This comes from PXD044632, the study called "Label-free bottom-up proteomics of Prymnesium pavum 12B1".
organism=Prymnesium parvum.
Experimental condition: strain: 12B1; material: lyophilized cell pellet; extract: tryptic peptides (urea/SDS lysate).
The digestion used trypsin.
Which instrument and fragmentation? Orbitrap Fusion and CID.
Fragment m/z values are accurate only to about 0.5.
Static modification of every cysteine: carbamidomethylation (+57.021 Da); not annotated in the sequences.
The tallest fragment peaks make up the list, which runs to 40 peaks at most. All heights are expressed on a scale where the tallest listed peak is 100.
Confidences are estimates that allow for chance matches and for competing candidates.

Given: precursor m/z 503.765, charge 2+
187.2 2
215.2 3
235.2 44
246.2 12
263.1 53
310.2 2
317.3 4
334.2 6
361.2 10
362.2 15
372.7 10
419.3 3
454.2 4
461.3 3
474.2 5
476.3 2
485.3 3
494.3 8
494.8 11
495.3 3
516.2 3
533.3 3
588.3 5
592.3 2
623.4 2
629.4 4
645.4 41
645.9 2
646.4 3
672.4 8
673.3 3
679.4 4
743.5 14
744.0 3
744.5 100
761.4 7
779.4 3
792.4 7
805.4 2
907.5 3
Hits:
- VYVGNLDAR - 99%
Modified residues: none; Formula: C44H71N13O14; Theoretical neutral mass: 1005.5243 Da; Explained intensity: 85%; Order taken from the database: A8-R9
Labelled peaks: 235.2 (a2) | 246.2 (y2) | 263.1 (b2) | 334.2 (a3) | 361.2 (y3) | 362.2 (b3) | 372.7 (y7++) | 419.3 (b4) | 454.2 (y8++) | 474.2 (y4) | 494.8 (p-H2O++) | 516.2 (b5-NH3) | 533.3 (b5) | 588.3 (y5) | 629.4 (b6-NH3) | 645.4 (y6) | 646.4 (b6) | 743.5 (b7-H2O) | 744.5 (y7) | 761.4 (b7) | 907.5 (y8)